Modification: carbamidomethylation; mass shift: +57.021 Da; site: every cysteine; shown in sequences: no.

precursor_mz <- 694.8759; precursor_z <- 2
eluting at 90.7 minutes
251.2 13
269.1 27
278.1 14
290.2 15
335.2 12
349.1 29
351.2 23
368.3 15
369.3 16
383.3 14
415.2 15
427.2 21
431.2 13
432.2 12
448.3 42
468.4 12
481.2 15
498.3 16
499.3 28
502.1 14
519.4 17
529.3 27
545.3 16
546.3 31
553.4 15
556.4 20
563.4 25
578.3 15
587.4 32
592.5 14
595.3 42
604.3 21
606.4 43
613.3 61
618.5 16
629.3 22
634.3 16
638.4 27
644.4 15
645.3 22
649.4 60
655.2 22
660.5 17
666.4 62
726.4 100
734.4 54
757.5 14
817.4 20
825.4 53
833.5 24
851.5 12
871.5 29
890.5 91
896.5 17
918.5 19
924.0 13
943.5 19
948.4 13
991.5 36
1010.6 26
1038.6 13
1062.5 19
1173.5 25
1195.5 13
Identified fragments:
ion	m/z
y(2)+ +CR	335.2
y(3)+ +L	448.3
y(4)+ +A	519.4
y(5)+ +S	606.4
y(6)+ +Q	734.4
y(7)+ +V	833.5
y(8)+ +G	890.5
y(9)+ +T	991.5
y(10)+ +A	1062.5
b(5)+	499.3
b(6)+ +G	556.4
y(3)-NH3+	431.2
b(5)-H2O+	481.2
b(7)-NH3+ or y(12)++	638.4
Possible identities:
- IVNATGVQSALCR [confident, 99%]
PTMs: only the fixed ones
Molecular formula: C57H101N19O19S
Precursor error: +9.4 ppm
Matched intensity: 27%
Bonds covered: 9 of 12
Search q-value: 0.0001
Precursor neutral mass: 1387.737 Da
Stretches of unproven order: I1-N3, C12-R13

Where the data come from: Organism(s): Leishmania donovani. Experimental condition: strain: HU3; material: promastigote cells; time: mid-logarithmic growth phase; medium: RPMI with 10% fetal bovine serum and hemin. Digestion: trypsin. Measurements were performed with LTQ Orbitrap Velos as the instrument. Fragment tolerance: 0.5 m/z.